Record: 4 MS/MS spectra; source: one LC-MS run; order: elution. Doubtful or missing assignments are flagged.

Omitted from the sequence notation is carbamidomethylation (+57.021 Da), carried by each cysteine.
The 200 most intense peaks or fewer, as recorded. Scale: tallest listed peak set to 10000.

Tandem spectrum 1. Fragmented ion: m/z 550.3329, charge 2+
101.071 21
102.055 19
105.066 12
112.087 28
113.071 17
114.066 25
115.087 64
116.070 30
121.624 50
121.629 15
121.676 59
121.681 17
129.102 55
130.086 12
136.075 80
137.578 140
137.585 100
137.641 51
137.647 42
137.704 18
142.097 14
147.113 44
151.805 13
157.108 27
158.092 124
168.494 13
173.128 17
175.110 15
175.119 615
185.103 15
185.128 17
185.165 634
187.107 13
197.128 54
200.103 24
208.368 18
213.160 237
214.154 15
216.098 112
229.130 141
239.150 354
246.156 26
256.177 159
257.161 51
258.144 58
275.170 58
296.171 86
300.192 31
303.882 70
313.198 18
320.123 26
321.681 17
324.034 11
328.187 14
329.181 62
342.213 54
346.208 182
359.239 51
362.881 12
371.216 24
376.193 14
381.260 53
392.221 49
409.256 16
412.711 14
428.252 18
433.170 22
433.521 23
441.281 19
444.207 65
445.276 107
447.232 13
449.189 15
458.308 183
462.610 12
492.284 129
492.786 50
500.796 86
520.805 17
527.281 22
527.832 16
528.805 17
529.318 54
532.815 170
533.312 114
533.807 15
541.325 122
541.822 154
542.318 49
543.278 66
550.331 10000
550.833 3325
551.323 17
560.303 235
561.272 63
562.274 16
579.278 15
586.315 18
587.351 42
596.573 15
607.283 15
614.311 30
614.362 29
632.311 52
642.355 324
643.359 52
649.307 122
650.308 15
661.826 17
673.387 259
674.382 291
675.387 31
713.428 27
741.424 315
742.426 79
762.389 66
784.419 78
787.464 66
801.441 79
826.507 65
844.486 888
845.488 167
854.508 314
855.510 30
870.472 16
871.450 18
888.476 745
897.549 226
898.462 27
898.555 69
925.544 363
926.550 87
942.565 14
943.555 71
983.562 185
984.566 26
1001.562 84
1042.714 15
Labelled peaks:
y1: 175.119
y2: 246.156
y3: 359.239
y4: 458.308
y5: 587.351
y6: 674.382
y7: 787.464
y8: 844.486
y9(2+): 500.796
b2: 256.177
b3: 313.198
b5(2+): 257.161
b6: 642.355
b6(2+): 321.681
b7: 741.424
b7(2+): 371.216
b8: 854.508
b9: 925.544
y1-H2O: 157.108
y1-NH3: 158.092
y2-NH3: 229.130
y3-NH3: 342.213
y4-NH3: 441.281
y6-NH3(2+): 329.181
y9-NH3: 983.562
y9-NH3(2+): 492.284
b2-NH3: 239.150
b3-NH3: 296.171
b4-NH3: 409.256
a6: 614.362
a7: 713.428
a8: 826.507
a9: 897.549
precursor-H2O(2+): 541.325
precursor-NH3(2+): 541.822
precursor(2+): 550.331
LA internal: 185.128
GIS internal: 258.144
imm(E): 102.055
imm(R-NH3): 112.087
y9-NH3(2+) M+1: 492.786
precursor(2+) M+1: 550.833
b6 M+1: 643.359
y6 M+1: 675.387
b7 M+1: 742.426
y8 M+1: 845.488
b8 M+1: 855.510
a9 M+1: 898.555
b9 M+1: 926.550
y9-NH3 M+1: 984.566
First choice: VRGISEVLAR
Match confidence: 99%
Calculated mass: 1098.6509 Da
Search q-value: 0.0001
Precursor neutral mass: 1098.651 Da
Apparently also in the isolation window: VLSQIDVAQK [z=2] - y1 147.113, b2 213.160, y2 275.170, b3 300.192, y3 346.208, b4 428.252, y4 445.276, y5 560.303, y6 673.387, y7 801.441, y8 888.476, y9 1001.562

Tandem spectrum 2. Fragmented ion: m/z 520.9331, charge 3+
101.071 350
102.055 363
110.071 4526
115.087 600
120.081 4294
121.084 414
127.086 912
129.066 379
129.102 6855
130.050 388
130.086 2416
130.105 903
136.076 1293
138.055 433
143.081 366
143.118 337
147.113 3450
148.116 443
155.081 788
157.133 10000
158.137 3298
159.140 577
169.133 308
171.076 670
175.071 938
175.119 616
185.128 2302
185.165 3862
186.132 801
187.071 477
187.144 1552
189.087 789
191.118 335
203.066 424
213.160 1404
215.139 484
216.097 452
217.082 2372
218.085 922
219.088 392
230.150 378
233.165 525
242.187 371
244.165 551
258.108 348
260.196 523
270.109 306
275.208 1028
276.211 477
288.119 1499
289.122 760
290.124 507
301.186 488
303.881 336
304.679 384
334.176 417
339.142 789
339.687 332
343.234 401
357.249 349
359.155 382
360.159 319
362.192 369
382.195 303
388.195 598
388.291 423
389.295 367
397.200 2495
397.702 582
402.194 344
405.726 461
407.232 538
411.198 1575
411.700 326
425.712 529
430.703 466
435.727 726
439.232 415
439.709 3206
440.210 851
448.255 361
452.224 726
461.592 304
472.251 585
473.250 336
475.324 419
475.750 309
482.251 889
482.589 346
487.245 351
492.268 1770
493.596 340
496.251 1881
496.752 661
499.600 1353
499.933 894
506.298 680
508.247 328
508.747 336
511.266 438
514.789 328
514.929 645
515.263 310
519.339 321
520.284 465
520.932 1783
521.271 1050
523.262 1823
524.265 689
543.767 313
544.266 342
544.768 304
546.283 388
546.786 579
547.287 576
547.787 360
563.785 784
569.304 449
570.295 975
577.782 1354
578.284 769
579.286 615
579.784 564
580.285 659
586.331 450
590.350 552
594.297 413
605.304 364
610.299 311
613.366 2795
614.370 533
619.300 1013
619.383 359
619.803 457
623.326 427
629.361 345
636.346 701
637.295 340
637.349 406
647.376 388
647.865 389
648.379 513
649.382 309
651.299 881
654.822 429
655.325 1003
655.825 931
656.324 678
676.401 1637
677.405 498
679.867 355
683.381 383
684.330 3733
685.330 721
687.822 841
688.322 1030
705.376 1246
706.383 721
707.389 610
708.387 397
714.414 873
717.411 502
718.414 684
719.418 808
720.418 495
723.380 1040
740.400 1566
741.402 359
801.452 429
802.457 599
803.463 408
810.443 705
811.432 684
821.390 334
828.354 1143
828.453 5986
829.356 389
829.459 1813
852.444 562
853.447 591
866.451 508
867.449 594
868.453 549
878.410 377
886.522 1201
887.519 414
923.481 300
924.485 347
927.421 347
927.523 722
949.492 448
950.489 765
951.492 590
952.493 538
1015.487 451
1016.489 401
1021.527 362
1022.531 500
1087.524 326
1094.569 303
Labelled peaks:
y1: 147.113
y2: 260.196
y3: 407.232
y4: 570.295
y5: 683.381
y6: 740.400
y7(2+): 439.232
y10(2+): 623.326
y11(2+): 679.867
y12(2+): 723.380
y12(3+): 482.589
b2: 203.066
b4: 472.251
b5: 569.304
b6: 684.330
b7: 821.390
b7(2+): 411.198
b8: 878.410
b8(2+): 439.709
b9(2+): 496.251
b10(2+): 577.782
b11(2+): 651.299
y1-H2O: 129.102
y1-NH3: 130.086
y2-H2O: 242.187
y3-CH4SO: 343.234
y4-CH4SO: 506.298
y5-CH4SO: 619.383
y6-CH4SO: 676.401
y6-NH3(2+): 362.192
y11-CH4SO(2+): 647.865
b7-H2O(2+): 402.194
b8-H2O(2+): 430.703
b9-H2O(2+): 487.245
a2: 175.071
precursor-CH4SO(3+): 499.600
precursor-H2O(3+): 514.929
precursor(3+): 520.932
GLY internal: 334.176
imm(H): 110.071
imm(Y): 136.076
y1-H2O M+1: 130.105
y1 M+1: 148.116
b7(2+) M+1: 411.700
b8(2+) M+1: 440.210
b4 M+1: 473.250
b9(2+) M+1: 496.752
precursor-CH4SO(3+) M+1: 499.933
precursor-H2O(3+) M+1: 515.263
precursor(3+) M+1: 521.271
b10(2+) M+1: 578.284
y6-CH4SO M+1: 677.405
b6 M+1: 685.330
y6 M+1: 741.402
First choice: DSLRPDHGLYM[Oxidation]IK
Match confidence: 99%
Calculated mass: 1559.7766 Da
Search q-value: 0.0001
Precursor neutral mass: 1559.777 Da

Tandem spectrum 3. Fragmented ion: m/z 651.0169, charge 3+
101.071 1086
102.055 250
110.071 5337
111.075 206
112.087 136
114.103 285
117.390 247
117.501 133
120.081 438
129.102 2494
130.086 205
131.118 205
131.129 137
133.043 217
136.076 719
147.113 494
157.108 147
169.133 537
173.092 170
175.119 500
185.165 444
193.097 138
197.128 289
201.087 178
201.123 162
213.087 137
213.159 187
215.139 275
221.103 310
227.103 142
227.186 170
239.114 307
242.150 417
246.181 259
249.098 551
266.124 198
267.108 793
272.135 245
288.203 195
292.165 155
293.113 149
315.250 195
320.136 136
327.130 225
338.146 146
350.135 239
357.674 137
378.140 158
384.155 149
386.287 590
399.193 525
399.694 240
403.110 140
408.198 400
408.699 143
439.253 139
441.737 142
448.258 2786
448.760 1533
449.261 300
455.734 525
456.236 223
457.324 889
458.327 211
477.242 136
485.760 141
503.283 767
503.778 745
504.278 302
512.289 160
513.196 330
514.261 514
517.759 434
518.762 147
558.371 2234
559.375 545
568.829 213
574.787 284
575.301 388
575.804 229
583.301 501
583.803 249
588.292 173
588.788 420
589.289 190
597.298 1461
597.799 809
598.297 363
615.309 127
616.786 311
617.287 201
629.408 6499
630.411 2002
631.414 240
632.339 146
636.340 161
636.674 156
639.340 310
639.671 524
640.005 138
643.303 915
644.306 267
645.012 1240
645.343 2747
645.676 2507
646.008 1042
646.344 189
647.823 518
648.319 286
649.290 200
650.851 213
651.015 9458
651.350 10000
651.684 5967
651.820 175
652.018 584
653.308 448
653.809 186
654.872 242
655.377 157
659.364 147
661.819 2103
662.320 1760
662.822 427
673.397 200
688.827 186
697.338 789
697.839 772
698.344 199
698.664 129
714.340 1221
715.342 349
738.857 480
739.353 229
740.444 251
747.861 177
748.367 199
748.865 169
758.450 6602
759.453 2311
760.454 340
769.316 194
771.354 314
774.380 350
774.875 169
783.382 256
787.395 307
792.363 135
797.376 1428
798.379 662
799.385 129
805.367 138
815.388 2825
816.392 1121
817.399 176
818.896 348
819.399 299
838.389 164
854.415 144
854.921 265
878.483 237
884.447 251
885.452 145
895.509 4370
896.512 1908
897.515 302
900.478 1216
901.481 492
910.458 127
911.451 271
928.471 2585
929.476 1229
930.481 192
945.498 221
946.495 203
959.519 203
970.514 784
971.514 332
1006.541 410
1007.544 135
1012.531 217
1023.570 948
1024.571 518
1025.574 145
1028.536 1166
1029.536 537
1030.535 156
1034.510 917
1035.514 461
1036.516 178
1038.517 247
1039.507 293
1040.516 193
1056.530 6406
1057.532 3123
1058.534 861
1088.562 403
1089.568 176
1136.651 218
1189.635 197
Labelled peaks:
y1: 175.119
y7: 895.509
y7(2+): 448.258
y8: 1023.570
y8(2+): 512.289
y9: 1136.651
y9(2+): 568.829
b6: 714.340
b7: 815.388
b8: 928.471
b9: 1056.530
y1-H2O: 157.108
y5-NH3: 636.340
y7-NH3: 878.483
y7-H2O(2+): 439.253
y8-NH3: 1006.541
y8-H2O(2+): 503.283
y8-NH3(2+): 503.778
b6-NH3: 697.338
b7-H2O: 797.376
b8-H2O: 910.458
b8-NH3: 911.451
b9-H2O: 1038.517
b9-NH3: 1039.507
precursor-H2O(3+): 645.012
precursor-NH3(3+): 645.343
precursor(3+): 651.015
TL-H2O internal: 197.128
TL internal: 215.139
QL internal: 242.150
imm(Q): 101.071
imm(E): 102.055
imm(H): 110.071
imm(R-NH3): 112.087
imm(H) M+1: 111.075
y7(2+) M+1: 448.760
y7(2+) M+2: 449.261
y8-NH3(2+) M+1: 504.278
precursor-NH3(3+) M+1: 645.676
precursor-NH3(3+) M+2: 646.008
precursor-NH3(3+) M+3: 646.344
precursor(3+) M+1: 651.350
precursor(3+) M+2: 651.684
precursor(3+) M+3: 652.018
b6-NH3 M+1: 698.344
b6 M+1: 715.342
b7-H2O M+1: 798.379
b7-H2O M+2: 799.385
b7 M+1: 816.392
b7 M+2: 817.399
y7 M+1: 896.512
y7 M+2: 897.515
b8 M+1: 929.476
b8 M+2: 930.481
y8-NH3 M+1: 1007.544
y8 M+1: 1024.571
y8 M+2: 1025.574
b9-NH3 M+1: 1040.516
b9 M+1: 1057.532
b9 M+2: 1058.534
First choice: VQLPM[Oxidation]ETLQELLDLHR
Match confidence: 30%
Precursor neutral mass: 1950.029 Da

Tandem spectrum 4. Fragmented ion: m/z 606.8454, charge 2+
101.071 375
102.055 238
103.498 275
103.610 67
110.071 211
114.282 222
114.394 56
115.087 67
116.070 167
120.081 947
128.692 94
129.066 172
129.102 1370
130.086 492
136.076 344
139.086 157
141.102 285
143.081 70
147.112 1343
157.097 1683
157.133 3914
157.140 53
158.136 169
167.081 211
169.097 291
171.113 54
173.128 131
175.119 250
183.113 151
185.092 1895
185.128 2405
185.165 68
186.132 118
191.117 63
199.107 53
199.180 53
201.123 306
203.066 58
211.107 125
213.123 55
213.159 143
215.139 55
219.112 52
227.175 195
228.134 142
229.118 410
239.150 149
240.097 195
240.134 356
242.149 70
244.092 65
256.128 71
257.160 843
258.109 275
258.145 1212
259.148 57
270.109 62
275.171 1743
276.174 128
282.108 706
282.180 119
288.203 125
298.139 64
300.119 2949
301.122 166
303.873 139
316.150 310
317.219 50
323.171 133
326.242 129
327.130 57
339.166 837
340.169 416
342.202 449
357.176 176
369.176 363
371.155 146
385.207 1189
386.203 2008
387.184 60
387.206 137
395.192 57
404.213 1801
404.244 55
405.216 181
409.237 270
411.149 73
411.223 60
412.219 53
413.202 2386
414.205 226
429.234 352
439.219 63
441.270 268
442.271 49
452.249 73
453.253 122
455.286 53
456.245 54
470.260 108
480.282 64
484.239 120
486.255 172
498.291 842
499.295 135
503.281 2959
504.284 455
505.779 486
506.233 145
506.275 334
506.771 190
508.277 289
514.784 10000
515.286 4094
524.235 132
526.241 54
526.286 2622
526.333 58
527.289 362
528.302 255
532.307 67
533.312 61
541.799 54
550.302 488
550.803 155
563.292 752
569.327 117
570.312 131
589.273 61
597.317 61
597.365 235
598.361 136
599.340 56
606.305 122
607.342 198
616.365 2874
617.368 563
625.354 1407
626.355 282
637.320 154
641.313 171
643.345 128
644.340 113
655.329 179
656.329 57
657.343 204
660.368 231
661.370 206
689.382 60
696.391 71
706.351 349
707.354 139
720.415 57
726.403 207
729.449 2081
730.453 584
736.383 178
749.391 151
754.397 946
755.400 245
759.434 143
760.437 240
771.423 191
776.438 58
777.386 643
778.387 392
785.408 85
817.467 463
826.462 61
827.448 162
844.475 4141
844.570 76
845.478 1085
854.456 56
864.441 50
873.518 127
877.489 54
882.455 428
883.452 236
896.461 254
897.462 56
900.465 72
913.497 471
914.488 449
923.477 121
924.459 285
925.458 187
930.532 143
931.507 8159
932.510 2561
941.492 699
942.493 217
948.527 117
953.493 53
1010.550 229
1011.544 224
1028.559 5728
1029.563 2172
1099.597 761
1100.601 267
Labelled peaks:
y1: 147.112
y2: 275.171
y3: 404.213
y4: 503.281
y5: 616.365
y6: 729.449
y7: 844.475
y8: 931.507
y9: 1028.559
y9(2+): 514.784
y10: 1099.597
y10(2+): 550.302
b2: 185.128
b3: 282.180
b5: 484.239
b6: 597.317
y1-H2O: 129.102
y1-NH3: 130.086
y2-H2O: 257.160
y2-NH3: 258.145
y3-H2O: 386.203
y3-NH3: 387.184
y4-NH3: 486.255
y5-NH3: 599.340
y7-H2O: 826.462
y7-NH3: 827.448
y8-H2O: 913.497
y8-NH3: 914.488
y9-H2O: 1010.550
y9-H2O(2+): 505.779
a2: 157.133
a5: 456.245
a6: 569.327
AP-CO internal: 141.102
PS-CO internal: 157.097
PS-H2O internal: 167.081
AP internal: 169.097
PS internal: 185.092
LV-CO internal: 185.165
LL-CO internal: 199.180
DL-CO internal: 201.123
SD internal: 203.066
LV internal: 213.159
LL internal: 227.175
DL internal: 229.118
EQ-H2O internal: 240.097
APS internal: 256.128
EQ internal: 258.109
PSD-H2O internal: 282.108
SDL-H2O internal: 298.139
PSD internal: 300.119
SDL internal: 316.150
LLV internal: 326.242
VEQ-H2O internal: 339.166
DLL internal: 342.202
VEQ internal: 357.176
APSD internal: 371.155
PSDL internal: 413.202
SDLL internal: 429.234
DLLV internal: 441.270
LLVE internal: 455.286
LVEQ internal: 470.260
PSDLL internal: 526.286
PSDLLV internal: 625.354
imm(Q): 101.071
imm(E): 102.055
a2 M+1: 158.136
b2 M+1: 186.132
y2-NH3 M+1: 259.148
y2 M+1: 276.174
PSD internal M+1: 301.122
VEQ-H2O internal M+1: 340.169
y3-H2O M+1: 387.206
y3 M+1: 405.216
PSDL internal M+1: 414.205
DLLV internal M+1: 442.271
y4 M+1: 504.284
y9(2+) M+1: 515.286
PSDLL internal M+1: 527.289
y10(2+) M+1: 550.803
y5 M+1: 617.368
PSDLLV internal M+1: 626.355
y6 M+1: 730.453
y7 M+1: 845.478
y8 M+1: 932.510
y9 M+1: 1029.563
y10 M+1: 1100.601
First choice: IAPSDLLVEQK
Match confidence: 99%
Calculated mass: 1211.6762 Da
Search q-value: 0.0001
Precursor neutral mass: 1211.676 Da

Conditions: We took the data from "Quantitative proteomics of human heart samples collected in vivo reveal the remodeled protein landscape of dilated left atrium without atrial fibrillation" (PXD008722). The material is from Homo sapiens. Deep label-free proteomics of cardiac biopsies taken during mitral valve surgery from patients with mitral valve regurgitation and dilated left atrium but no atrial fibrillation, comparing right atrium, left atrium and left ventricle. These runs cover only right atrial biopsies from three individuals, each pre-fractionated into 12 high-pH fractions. Sample conditions: material: right atrium biopsy; clinical group: mitral valve regurgitation; fraction: 12. Enzymatic digestion was performed using trypsin. Mass spectrometer Q Exactive, fragmentation HCD.